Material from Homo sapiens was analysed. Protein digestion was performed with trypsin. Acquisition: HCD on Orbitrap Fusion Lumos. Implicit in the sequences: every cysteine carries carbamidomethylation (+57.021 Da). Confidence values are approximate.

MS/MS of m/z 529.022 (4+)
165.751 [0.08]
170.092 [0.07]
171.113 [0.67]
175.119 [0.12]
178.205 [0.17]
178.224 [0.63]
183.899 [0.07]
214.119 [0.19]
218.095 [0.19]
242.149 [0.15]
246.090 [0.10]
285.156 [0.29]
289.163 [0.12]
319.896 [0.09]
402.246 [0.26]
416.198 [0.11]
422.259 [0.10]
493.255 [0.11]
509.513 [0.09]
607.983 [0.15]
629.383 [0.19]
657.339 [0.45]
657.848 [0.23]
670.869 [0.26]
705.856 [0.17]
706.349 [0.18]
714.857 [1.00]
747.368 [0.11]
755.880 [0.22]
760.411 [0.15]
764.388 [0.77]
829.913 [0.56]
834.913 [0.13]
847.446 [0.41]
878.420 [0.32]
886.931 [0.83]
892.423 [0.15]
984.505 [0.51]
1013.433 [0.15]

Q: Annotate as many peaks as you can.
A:
y1 +R	175.12
y2 +N	289.16
y3 +L	402.25
y6 +MNI	760.41
y7 +S	847.45
y8 +H	984.51
y10^2 +SK[GG]	657.34
y11^2 +D	714.86
y12^2 +V	764.39
y13^2 +M	829.91
y14^2 +N	886.93
b2 +GL	171.11
b3 +A	242.15
y11-18^2	705.86
y11-17^2	706.35
y12-17^2	755.88
y14-17^2	878.42
int(VN)	214.12
int(NM-28)	218.10
int(NM)	246.09
int(AVN)	285.16
int(AVNM)	416.20

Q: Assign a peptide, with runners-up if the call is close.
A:
1. GLAVNMVDSK[GG]HSMNILNR 99%

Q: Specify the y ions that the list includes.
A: y1, y2, y3, y6, y7, y8, y10, y11, y12, y13 and y14.

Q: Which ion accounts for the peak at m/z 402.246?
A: For m/z 402.246, the assignment is y3: the last 3 residues (LNR), charge 1+.

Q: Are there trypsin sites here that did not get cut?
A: None.